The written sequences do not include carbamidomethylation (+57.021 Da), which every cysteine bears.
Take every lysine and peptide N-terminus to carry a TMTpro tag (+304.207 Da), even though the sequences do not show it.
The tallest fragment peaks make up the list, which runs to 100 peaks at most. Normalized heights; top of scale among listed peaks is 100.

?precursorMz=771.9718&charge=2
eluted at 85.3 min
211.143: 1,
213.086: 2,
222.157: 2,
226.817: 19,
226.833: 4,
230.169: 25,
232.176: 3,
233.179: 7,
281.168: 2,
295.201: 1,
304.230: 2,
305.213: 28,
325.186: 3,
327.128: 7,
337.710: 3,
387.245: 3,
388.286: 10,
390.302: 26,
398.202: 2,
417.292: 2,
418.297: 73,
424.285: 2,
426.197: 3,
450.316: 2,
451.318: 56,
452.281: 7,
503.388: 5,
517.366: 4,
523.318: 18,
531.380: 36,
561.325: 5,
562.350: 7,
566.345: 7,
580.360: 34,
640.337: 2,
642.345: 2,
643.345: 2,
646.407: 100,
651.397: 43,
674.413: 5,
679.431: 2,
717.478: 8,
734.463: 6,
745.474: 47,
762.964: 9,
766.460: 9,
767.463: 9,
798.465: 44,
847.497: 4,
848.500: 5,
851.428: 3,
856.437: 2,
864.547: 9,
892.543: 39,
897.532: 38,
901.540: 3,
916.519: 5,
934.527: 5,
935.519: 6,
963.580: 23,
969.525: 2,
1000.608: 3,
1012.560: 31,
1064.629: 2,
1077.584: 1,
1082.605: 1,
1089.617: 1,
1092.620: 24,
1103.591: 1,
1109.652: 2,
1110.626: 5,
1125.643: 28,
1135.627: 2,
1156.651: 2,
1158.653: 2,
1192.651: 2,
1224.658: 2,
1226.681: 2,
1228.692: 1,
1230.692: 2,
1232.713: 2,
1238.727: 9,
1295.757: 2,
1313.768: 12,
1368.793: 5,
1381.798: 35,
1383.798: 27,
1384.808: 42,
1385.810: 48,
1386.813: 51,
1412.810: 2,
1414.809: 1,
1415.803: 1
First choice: LIDVFAEK
Chance of being right: 99%
Modifications: only the fixed ones | Theoretical neutral mass: 1541.9314 Da | Share of listed intensity explained: 59% | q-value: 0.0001 | Protein's organism: Bdellovibrio bacteriovorus | Neutral mass: 1541.929 Da | Residues whose order the peaks leave open: none
Fragment assignments: 451.318 y1; 580.360 y2; 651.397 y3; 798.465 y4; 897.532 y5; 1012.560 y6; 1125.643 y7; 418.297 b1; 531.380 b2; 646.407 b3; 745.474 b4; 892.543 b5; 963.580 b6; 1092.620 b7; 562.350 y2-H2O; 390.302 a1; 503.388 a2; 717.478 a4; 864.547 a5; 1064.629 a7; 762.964 p-H2O²⁺; 305.213 cleaved tag
Another precursor seems to contribute: FAPLNSWPDNVSLDK, charge 3, m/z 771.09; its peaks: 523.318 b2; 566.345 y2; 679.431 y3; 766.460 y4; 847.497 b5; 934.527 b6

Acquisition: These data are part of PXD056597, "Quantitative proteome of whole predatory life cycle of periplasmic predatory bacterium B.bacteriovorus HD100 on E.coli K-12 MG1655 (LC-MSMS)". Material from Bdellovibrio bacteriovorus HD100 was analysed. The proteins underwent trypsin digestion. Instrument: Orbitrap Fusion Lumos.